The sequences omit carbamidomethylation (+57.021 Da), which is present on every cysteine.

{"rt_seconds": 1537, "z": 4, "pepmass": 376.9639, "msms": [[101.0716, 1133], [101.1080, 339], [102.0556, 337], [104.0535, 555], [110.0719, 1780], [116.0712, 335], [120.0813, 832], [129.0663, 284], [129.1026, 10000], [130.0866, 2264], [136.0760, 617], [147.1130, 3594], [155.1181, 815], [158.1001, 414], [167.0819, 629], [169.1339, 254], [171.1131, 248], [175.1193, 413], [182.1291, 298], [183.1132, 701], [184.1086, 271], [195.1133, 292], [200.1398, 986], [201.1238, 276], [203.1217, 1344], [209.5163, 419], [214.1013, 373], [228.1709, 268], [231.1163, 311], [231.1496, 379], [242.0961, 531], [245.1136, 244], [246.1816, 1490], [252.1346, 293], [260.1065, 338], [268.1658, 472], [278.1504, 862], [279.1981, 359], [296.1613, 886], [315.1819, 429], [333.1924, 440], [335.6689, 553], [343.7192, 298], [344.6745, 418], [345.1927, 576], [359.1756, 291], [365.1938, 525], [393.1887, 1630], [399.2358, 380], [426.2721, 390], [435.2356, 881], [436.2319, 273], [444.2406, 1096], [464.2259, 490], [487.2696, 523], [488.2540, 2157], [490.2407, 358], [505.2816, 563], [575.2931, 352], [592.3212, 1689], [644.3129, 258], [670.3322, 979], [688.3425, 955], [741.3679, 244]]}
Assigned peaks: 147.1130 [y1], 246.1816 [y2], 505.2816 [y4], 200.1398 [b2], 592.3212 [b6], 345.1927 [b7++], 444.2406 [b9++], 129.1026 [y1-H2O], 130.0866 [y1-NH3], 228.1709 [y2-H2O], 487.2696 [y4-H2O], 488.2540 [y4-NH3], 182.1291 [b2-H2O], 183.1132 [b2-NH3], 575.2931 [b6-NH3], 435.2356 [b9-H2O++], 101.1080 [a1], 278.1504 [int PPT-H2O], 296.1613 [int PPT], 359.1756 [int QMV], 393.1887 [int PSAH], 490.2407 [int PSAHP], 101.0716 [Q immonium], 104.0535 [M immonium], 110.0719 [H immonium]
Proposed sequence: KAPSAHPPTLQMVK
Probability correct: 99%
Molecular formula: C67H113N19O18S | Cleavages seen: 7 of 13 | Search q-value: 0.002 | Measured neutral mass: 1503.826 Da | Peptide ends: one end was not made by the enzyme | Residues whose order the peaks leave open: K1-A2, P3-H6, P8-T9, Q11-M12

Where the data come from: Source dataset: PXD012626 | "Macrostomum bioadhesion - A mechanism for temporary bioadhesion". The sample was sourced from Macrostomum lignano. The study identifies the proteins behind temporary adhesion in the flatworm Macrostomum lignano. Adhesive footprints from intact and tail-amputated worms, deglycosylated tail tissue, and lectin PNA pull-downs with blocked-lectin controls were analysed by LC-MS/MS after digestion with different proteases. Experimental condition: strain: DV1; material: tail tissue; extract: deglycosylated. The protein sample was treated with Lys-N for digestion. The spectra come from Q Exactive, and fragmentation was by HCD.